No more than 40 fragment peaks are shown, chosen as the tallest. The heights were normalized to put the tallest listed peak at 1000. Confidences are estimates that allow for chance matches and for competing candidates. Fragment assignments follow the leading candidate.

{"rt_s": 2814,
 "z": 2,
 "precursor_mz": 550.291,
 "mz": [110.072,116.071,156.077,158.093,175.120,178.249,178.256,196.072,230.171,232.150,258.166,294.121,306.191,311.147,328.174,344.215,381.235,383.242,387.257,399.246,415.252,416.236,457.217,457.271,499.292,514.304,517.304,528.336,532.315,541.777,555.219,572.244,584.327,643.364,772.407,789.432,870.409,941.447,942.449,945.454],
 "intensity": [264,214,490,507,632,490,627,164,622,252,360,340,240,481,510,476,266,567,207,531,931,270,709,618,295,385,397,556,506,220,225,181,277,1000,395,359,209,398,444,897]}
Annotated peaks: y1 (175.120); y2 (328.174); y3 (457.217); y4 (572.244); b1 (344.215); b2 (415.252); b3 (528.336); b4 (643.364); b5 (772.407); y1-NH3 (158.093); y2-NH3 (311.147); y4-NH3 (555.219); a2 (387.257); p-NH3++ (541.777); imm. H (110.072); whole tag (230.171)
Proposed peptide: [TMT6plex]-NAIDEH[Oxidation]R [good]
Chemical formula: C42[13C]4H75N14[15N]O16 | Theoretical neutral mass: 1098.5621 Da | Explained intensity: 45% | Source protein: Transcriptional regulator, GntR family (Dhaf_0088, B8FY52) | Position in protein: 180-186 | Taxon: Desulfitobacterium hafniense | Neutral mass: 1098.567 Da | Residues the ladder does not order: none

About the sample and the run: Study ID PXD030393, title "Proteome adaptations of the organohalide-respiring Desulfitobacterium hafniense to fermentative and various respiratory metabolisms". The sample was obtained from Desulfitobacterium hafniense DCB-2. The sample: strain: DCB-2; material: cells; extract: OFF-Gel peptide fraction; fraction: 01. The enzyme used for digestion was trypsin. Run on Orbitrap Fusion Lumos, fragmented with HCD.